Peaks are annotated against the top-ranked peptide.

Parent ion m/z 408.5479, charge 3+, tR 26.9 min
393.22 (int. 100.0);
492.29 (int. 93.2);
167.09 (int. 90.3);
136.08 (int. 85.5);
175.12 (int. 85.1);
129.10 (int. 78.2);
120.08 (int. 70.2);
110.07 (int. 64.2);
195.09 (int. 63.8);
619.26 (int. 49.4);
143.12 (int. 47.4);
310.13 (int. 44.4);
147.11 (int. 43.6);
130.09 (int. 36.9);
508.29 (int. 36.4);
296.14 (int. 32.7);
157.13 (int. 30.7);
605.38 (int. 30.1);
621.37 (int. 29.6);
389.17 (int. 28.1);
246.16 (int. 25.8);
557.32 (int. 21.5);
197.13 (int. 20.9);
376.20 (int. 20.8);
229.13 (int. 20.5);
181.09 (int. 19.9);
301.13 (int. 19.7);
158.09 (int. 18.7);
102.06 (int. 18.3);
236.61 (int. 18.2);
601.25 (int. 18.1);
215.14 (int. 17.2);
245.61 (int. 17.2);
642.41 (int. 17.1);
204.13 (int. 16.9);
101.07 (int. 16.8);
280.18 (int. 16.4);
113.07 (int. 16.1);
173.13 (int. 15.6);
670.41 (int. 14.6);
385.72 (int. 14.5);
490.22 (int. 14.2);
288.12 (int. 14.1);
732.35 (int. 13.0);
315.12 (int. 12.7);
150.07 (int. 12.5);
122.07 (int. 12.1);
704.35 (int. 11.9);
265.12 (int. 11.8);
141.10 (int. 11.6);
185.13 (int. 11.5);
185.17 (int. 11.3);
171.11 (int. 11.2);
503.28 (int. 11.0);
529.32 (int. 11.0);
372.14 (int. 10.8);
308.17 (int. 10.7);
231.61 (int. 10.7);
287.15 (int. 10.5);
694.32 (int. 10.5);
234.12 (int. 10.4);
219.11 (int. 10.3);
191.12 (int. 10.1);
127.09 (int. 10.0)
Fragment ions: y1 175.12, y4 492.29, b4 389.17, b5 490.22, y1-NH3 158.09, Imm-E 102.06, Imm-F 120.08
Plausible peptides:
1. TEASTKNIFGR	very weak
2. TLASEYMPAIK	very weak
Another sequence also explains some of the peaks.
Precursor neutral mass: 1222.622 Da

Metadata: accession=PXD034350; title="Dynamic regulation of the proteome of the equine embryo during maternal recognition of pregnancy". Taxonomy: Equus caballus. Conditions of this sample: material: embryo (conceptus). enzyme=trypsin. Acquisition: HCD on Q Exactive HF.